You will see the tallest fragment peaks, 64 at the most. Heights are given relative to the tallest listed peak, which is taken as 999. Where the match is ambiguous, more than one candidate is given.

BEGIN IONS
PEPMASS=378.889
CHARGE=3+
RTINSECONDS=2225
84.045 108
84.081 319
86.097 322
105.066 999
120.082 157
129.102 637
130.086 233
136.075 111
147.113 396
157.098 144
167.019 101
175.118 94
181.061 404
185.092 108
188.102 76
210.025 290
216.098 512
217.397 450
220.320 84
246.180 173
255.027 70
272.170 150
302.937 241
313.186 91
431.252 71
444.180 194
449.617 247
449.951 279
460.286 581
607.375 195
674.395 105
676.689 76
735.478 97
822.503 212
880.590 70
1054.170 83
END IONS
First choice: SQPSKTLFVK
Conf.: confident, 99%
Modified residues: none | Calculated monoisotopic mass: 1133.6445 Da | Explained intensity: 46% | Bonds covered: 5 of 9
Fragment annotation: y1 +K at 147.113, y2 +V at 246.180, y6 at 735.478, y7 +S at 822.503, y8^2+ +P at 460.286, b2 +SQ at 216.098, y1-H2O at 129.102, y1-NH3 at 130.086, a2 at 188.102, int PSK at 313.186, Imm-Q-NH3 at 84.045, Imm-K-NH3 at 84.081, Imm-L/I at 86.097, Imm-F at 120.082

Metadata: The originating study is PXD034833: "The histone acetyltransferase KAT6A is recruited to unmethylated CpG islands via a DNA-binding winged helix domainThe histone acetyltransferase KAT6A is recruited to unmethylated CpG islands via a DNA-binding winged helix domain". Sample: Homo sapiens. Sample conditions: strain: HEK293; material: cells; extract: FLAG immunoprecipitation. Digestion enzyme: trypsin. Instrument: Q Exactive HF; fragmentation: HCD.